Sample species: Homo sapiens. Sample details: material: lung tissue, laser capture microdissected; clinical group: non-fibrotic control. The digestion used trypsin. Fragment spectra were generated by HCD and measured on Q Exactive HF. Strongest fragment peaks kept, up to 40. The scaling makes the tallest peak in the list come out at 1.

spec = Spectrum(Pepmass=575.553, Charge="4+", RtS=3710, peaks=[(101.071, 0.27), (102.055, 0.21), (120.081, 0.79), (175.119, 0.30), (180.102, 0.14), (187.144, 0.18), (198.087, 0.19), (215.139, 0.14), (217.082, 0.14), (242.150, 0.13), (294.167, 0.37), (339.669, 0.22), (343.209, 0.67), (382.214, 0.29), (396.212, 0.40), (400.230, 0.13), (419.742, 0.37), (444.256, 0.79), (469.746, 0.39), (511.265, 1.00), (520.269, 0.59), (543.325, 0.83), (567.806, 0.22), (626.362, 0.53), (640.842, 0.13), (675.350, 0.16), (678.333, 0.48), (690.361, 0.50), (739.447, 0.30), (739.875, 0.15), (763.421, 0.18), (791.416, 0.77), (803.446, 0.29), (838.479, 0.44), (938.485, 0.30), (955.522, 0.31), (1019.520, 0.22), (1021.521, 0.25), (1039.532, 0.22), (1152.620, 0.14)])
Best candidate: RHPETGLFTLQSELM[Oxidation]VTPAR
Conf.: 0.98
Modifications: oxidation on M15 | Calculated mass: 2298.1791 Da | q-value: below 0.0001 | From protein: Advanced glycosylation end product-specific receptor (AGER, Q15109) | Location: 179-198 | Protein's organism: Homo sapiens
Matched peaks: 101.071 (Imm-Q) | 102.055 (Imm-E) | 120.081 (Imm-F) | 175.119 (y1) | 187.144 (int TL-CO) | 215.139 (int TL) | 217.082 (int SE) | 242.150 (int LQ) | 294.167 (b2) | 339.669 (b6²⁺) | 343.209 (y3) | 396.212 (b7²⁺) | 444.256 (y4) | 469.746 (b8²⁺) | 511.265 (b9-H2O²⁺) | 543.325 (y5) | 567.806 (b10-H2O²⁺) | 626.362 (y6-CH4SO) | 640.842 (b11²⁺) | 675.350 (b12-H2O²⁺) | 678.333 (b6) | 690.361 (y6) | 739.447 (y7-CH4SO) | 739.875 (b13-H2O²⁺) | 763.421 (a7) | 791.416 (b7) | 803.446 (y7) | 938.485 (b8) | 955.522 (y9-CH4SO) | 1019.520 (y9) | 1021.521 (b9-H2O) | 1039.532 (b9) | 1152.620 (b10)